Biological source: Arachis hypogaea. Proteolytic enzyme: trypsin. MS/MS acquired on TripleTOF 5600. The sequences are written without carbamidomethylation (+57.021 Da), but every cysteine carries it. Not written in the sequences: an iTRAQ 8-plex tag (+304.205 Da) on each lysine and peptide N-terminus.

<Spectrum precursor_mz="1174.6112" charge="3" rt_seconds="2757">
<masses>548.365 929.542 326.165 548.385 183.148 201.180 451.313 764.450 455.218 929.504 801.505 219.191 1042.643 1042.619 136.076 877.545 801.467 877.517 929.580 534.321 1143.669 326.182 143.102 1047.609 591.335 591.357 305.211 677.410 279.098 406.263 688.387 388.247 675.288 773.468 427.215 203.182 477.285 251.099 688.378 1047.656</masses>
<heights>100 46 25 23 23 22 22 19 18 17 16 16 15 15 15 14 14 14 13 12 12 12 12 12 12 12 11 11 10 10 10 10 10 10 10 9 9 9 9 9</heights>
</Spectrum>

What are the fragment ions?
- 451.31: y1 +K
- 548.37: y2 +P
- 677.41: y3 +E
- 764.45: y4 +S
- 877.52: y5 +L
- 1047.66: y7 +GL
- 406.26: b1 +T
- 534.32: b3 +AG
- 591.34: b4 +G
- 688.39: b5 +P
- 801.47: b6 +L
- 929.54: b7 +Q
- 1042.62: b8 +I
- 1143.67: b9 +T
- 279.10: int. YD
- 427.22: int. LSEP
- 136.08: imm. Y
- 305.21: intact tag

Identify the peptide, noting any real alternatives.
#1 TAGGPLQITSYDYDAPIDEYGLLSEPK - confident, 99%

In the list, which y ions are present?
y1, y2, y3, y4, y5 and y7.

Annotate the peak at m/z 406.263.
The ion b1 accounts for m/z 406.263: the first residue (T), charge 1+.

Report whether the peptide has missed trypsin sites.
No.

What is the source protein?
Beta-galactosidase (Ahy_B03g068786, A0A445AAT1), residues 410 to 436.